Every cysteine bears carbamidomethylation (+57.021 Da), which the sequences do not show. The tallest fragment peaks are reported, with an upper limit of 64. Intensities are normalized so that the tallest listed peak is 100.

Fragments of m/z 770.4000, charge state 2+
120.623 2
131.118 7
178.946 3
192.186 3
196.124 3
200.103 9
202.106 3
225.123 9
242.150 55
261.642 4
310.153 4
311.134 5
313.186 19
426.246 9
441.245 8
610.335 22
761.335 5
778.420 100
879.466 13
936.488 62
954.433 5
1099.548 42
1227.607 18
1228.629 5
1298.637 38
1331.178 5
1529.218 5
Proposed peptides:
  IQAQYGTPAPSPGPR [0.99]
Modified residues: none; Chemical formula: C68H106N20O21; Calculated mass: 1538.7841 Da; Share of listed intensity explained: 87%; Cleavages seen: 8 of 14; Observed mass: 1538.785 Da
Marked peaks:
mz,ion
200.10,internal QA
225.12,b2-NH3+
242.15,b2+
313.19,b3+
426.25,y4+
441.25,b4+
610.34,y6+
778.42,y8+
879.47,y9+
936.49,y10+
1099.55,y11+
1227.61,y12+
1298.64,y13+

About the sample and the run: Sample from Homo sapiens. Fragmentation type: HCD.